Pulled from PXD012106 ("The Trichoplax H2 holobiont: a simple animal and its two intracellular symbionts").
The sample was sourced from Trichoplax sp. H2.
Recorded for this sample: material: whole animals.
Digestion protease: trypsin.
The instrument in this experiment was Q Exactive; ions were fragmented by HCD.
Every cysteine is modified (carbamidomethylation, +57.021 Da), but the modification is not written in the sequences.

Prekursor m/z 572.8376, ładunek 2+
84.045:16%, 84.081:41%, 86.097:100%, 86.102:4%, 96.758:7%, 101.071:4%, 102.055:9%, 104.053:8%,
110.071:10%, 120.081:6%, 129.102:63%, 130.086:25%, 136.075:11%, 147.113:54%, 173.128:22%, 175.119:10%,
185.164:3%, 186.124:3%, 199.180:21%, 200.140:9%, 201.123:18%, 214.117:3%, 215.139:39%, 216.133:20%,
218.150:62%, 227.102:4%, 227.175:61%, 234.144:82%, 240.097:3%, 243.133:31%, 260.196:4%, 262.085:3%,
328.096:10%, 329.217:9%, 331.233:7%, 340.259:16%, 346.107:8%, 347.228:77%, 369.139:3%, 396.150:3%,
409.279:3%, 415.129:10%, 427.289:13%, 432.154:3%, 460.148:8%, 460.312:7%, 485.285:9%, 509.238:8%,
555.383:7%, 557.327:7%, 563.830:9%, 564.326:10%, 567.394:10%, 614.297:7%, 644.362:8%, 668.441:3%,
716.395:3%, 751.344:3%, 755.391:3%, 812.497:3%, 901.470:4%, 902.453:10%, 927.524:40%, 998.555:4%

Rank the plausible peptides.
RIIALTGSDAK
How sure: 99%

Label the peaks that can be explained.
{"84.081": "imm. K-17", "86.097": "imm. L/I", "129.102": "y1-18", "130.086": "y1-17", "147.113": "y1", "200.140": "y2-18", "201.123": "y2-17", "218.150": "y2", "563.830": "prec-18^2", "564.326": "prec-17^2", "567.394": "b5", "668.441": "b6", "812.497": "b8", "927.524": "b9", "998.555": "b10"}

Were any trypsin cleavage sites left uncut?
Uncut after R1; total 1.